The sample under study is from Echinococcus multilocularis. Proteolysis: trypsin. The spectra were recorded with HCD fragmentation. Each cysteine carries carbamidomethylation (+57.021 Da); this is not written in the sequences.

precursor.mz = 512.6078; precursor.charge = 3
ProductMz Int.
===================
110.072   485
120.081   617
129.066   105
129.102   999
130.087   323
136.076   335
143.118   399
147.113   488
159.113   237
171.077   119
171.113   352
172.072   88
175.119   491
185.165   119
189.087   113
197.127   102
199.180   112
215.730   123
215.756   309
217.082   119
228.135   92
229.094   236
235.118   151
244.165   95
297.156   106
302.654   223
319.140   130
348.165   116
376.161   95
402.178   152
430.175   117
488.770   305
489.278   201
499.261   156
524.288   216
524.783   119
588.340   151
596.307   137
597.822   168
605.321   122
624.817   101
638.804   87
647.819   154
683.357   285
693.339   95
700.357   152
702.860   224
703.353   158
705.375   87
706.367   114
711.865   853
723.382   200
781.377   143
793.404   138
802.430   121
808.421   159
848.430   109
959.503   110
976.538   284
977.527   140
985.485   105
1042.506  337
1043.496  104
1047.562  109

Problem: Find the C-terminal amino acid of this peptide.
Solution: K, that is, lysine.

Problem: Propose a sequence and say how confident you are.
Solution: LGGNFAPRPSTGPHK
Confidence in the match: 0.99

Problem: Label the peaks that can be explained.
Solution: [(110.072, "Imm-H"), (120.081, "Imm-F"), (129.102, "y1-H2O"), (130.087, "y1-NH3"), (143.118, "a2"), (147.113, "y1"), (171.077, "internal ST-H2O"), (171.113, "b2"), (172.072, "internal GN"), (189.087, "internal ST"), (228.135, "b3"), (229.094, "internal GGN"), (235.118, "internal PH"), (319.140, "internal GNF"), (376.161, "internal GGNF"), (488.770, "y9++"), (499.261, "b10++"), (524.288, "y10++"), (597.822, "y11++"), (683.357, "y13++"), (702.860, "y14-H2O++"), (703.353, "y14-NH3++"), (705.375, "y7-H2O"), (711.865, "y14++"), (723.382, "y7"), (959.503, "y9-NH3"), (976.538, "y9"), (1047.562, "y10")]

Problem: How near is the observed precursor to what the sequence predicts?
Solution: The m/z calculates to 512.6074, so the error is +0.7 ppm.

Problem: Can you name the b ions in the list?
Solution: b2, b3 and b10.

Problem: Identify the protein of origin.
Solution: 40S ribosomal protein S4 (A0A068Y6Z3), residues 24 to 38.

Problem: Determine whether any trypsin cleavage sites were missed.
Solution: Count: 0.